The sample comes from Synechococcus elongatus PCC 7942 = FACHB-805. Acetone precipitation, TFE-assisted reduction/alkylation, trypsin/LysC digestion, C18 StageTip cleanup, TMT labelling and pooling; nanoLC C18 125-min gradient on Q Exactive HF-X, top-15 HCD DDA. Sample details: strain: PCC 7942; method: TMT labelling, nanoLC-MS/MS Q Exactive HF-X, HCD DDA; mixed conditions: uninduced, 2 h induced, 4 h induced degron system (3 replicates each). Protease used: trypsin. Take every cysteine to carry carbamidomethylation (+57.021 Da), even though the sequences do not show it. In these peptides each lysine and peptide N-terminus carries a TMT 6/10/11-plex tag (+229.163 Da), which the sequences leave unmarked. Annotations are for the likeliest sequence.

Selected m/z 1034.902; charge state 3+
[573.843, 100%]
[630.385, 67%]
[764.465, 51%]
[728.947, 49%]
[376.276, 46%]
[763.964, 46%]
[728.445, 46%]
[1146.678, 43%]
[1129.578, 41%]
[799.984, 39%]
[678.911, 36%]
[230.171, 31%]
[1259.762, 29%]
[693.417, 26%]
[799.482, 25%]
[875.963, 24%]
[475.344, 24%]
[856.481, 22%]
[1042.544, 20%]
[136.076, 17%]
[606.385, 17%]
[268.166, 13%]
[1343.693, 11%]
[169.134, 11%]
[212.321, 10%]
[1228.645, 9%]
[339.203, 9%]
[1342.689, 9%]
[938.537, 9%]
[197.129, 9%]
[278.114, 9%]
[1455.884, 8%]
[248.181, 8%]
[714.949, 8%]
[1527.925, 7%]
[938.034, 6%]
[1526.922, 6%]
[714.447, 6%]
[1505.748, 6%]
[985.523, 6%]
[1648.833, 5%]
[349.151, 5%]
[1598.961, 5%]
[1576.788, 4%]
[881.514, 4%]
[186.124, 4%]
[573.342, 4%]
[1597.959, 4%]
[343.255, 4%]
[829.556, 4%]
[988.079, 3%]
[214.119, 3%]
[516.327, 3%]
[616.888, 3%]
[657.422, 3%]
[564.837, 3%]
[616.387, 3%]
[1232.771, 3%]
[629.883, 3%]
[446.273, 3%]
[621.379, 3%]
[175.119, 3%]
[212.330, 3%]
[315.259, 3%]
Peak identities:
m/z 573.84: b_6++
m/z 630.39: b_7++
m/z 764.47: b_10++ iso1
m/z 728.95: b_9++ iso1
m/z 376.28: y_1
m/z 763.96: b_10++
m/z 728.45: b_9++
m/z 1146.68: b_6
m/z 1129.58: y_8
m/z 799.98: b_11++ iso1
m/z 678.91: b_8++
m/z 230.17: tag ion
m/z 1259.76: b_7
m/z 693.42: y_4
m/z 799.48: b_11++
m/z 475.34: y_2
m/z 856.48: y_5
m/z 1042.54: y_7
m/z 136.08: immonium Y
m/z 606.39: y_3
m/z 268.17: int(PVA)
m/z 1343.69: y_10 iso1
m/z 169.13: int(PV-CO)
m/z 1228.65: y_9
m/z 339.20: int(PVAA)
m/z 1342.69: y_10
m/z 938.54: b_13++ iso1
m/z 197.13: int(PV)
m/z 278.11: int(YN)
m/z 1455.88: b_9
m/z 1527.93: b_10 iso1
m/z 938.03: b_13++
m/z 1526.92: b_10
m/z 1505.75: y_11
m/z 985.52: y_6
m/z 349.15: int(AYN)
m/z 1598.96: b_11 iso1
m/z 1576.79: y_12
m/z 186.12: int(NV-CO)
m/z 1597.96: b_11
m/z 343.26: b_1
m/z 829.56: b_3
m/z 214.12: int(NV)
m/z 516.33: b_5++
m/z 564.84: b_6-H2O++
m/z 621.38: b_7-H2O++
m/z 315.26: a_1
Rank 1: IKETTDLPVAAYNVSGEYSMVK
Assignment confidence: 0.99
Also possible: none close
Molecular formula: C131[13C]12H231N28[15N]3O42S; Bonds covered: 19 of 21; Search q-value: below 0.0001; Protein's organism: Synechococcus elongatus; Measured neutral mass: 3101.684 Da; Order not fixed by the main ion series: K2-E3